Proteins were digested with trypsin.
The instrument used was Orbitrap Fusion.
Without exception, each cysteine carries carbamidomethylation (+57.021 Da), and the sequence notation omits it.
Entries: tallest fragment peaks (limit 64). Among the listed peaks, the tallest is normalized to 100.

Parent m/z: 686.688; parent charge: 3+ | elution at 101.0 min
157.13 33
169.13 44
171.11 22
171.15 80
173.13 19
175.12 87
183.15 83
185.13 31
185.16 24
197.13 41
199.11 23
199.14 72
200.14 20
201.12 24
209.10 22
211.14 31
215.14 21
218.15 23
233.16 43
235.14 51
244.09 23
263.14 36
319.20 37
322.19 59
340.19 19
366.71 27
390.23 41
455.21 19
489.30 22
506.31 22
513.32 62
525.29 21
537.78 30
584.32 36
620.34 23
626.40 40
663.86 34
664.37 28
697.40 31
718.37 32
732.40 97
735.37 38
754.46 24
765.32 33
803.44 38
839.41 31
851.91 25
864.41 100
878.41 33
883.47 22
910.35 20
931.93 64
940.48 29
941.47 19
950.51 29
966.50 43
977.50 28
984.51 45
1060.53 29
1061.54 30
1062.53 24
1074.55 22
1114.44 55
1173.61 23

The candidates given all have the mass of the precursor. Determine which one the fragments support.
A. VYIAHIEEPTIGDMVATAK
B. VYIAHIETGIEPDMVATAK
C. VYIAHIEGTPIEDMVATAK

Candidate C.

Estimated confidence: 99%
Annotation:
m/z 864.41: y8
m/z 322.19: int IAH
m/z 235.14: a2
m/z 984.51: b9
m/z 966.50: b9-H2O
m/z 390.23: y4
m/z 735.37: y7
m/z 319.20: y3
m/z 263.14: b2
m/z 584.32: b5
m/z 697.40: b6
m/z 537.78: y10^2+
m/z 977.50: y9
m/z 201.12: y2-NH3
m/z 620.34: y6
m/z 218.15: y2
m/z 489.30: y5
m/z 883.47: b8
m/z 1074.55: y10
m/z 200.14: y2-H2O
m/z 340.19: int PIE